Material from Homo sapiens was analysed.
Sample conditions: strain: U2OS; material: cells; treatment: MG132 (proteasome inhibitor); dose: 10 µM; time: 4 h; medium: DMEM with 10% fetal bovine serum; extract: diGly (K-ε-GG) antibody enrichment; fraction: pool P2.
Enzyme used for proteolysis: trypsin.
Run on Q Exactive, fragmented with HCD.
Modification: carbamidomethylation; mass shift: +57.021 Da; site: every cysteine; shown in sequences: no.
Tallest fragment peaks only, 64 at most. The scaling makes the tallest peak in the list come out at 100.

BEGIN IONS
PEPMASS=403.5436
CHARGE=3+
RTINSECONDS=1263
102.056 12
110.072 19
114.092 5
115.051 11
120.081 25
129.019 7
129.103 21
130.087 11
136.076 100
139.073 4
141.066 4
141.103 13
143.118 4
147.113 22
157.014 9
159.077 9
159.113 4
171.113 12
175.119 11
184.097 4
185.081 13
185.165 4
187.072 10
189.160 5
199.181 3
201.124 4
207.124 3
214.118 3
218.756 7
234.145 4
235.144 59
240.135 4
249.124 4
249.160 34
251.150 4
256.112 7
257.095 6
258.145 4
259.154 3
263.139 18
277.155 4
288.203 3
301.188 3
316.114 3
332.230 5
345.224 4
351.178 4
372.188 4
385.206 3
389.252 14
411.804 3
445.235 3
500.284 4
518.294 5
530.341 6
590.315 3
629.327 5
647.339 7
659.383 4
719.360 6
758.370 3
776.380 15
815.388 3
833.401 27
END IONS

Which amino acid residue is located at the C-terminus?
Lysine, K.

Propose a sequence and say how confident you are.
1) VYIGEEEK[GG]K | 99%

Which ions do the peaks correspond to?
102.06 [imm E], 129.10 [y1-H2O], 130.09 [y1-NH3], 136.08 [imm Y], 143.12 [IG-CO internal], 147.11 [y1], 159.08 [GE-CO internal], 171.11 [IG internal], 187.07 [GE internal], 235.14 [a2], 249.16 [YI-CO internal], 263.14 [b2], 277.16 [YI internal], 316.11 [GEE internal], 372.19 [EK[GG] internal], 389.25 [y2], 500.28 [y3-H2O], 518.29 [y3], 629.33 [y4-H2O], 647.34 [y4], 758.37 [y5-H2O], 776.38 [y5], 815.39 [y6-H2O], 833.40 [y6]

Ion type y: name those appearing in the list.
y1, y2, y3, y4, y5 and y6.

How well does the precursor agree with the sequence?
Calculation gives m/z 403.5434, hence an error of +0.4 ppm.

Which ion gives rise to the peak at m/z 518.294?
The peak at m/z 518.294 is y3: the last 3 residues (EKK), charge 1+.

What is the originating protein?
Phosphatidylinositol 5-phosphate 4-kinase type-2 gamma (PIP4K2C, Q8TBX8), residues 252 to 260.